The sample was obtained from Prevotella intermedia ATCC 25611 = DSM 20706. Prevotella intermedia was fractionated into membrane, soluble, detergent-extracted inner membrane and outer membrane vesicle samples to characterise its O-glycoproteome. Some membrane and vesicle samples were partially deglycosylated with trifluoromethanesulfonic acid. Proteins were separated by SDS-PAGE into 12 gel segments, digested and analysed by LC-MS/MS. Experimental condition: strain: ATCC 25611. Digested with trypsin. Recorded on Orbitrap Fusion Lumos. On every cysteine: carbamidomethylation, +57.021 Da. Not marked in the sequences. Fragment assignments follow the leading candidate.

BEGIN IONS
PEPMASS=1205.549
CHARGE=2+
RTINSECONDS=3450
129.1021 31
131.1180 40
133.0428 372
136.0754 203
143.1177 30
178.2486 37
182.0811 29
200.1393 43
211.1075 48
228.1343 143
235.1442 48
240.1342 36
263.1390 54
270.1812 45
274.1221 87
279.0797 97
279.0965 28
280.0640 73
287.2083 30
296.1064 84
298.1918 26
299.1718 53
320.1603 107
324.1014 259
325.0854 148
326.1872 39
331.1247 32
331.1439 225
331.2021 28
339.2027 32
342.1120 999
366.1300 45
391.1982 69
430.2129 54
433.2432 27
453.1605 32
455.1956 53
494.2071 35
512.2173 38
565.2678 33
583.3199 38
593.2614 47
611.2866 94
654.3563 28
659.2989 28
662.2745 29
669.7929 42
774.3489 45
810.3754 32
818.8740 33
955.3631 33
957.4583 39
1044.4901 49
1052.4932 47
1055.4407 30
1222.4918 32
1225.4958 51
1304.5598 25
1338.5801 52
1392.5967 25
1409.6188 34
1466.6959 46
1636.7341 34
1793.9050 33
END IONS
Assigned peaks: 133.0428 is C(cam) immonium | 136.0754 is Y immonium | 182.0811 is y_1 | 200.1393 is a_2 | 211.1075 is b_2-NH3 | 228.1343 is b_2 | 235.1442 is YV-CO internal | 263.1390 is YV internal | 270.1812 is VGL internal | 274.1221 is LC internal | 279.0965 is DY internal | 299.1718 is NLA internal | 320.1603 is YVG internal | 324.1014 is y_2-H2O | 331.1247 is QSD internal | 331.1439 is GLC internal | 342.1120 is y_2 | 366.1300 is SDY internal | 391.1982 is NLY internal | 430.2129 is VGLC internal | 433.2432 is LYVG internal | 453.1605 is SDYS internal | 455.1956 is y_3 | 494.2071 is y_4-H2O | 512.2173 is y_4 | 593.2614 is b_5 | 611.2866 is y_5 | 662.2745 is b_6-H2O | 774.3489 is y_6 | 1225.4958 is b_12 | 1338.5801 is b_13 | 1392.5967 is b_14-NH3 | 1409.6188 is b_14 | 1636.7341 is b_16
Best hit: VQSDYSSTDAGNLANLYVGLCY
Match probability: 0.99
Also possible: none
Molecular formula: C104H156N26O38S
Theoretical neutral mass: 2409.0795 Da
Bonds covered: 11 of 21
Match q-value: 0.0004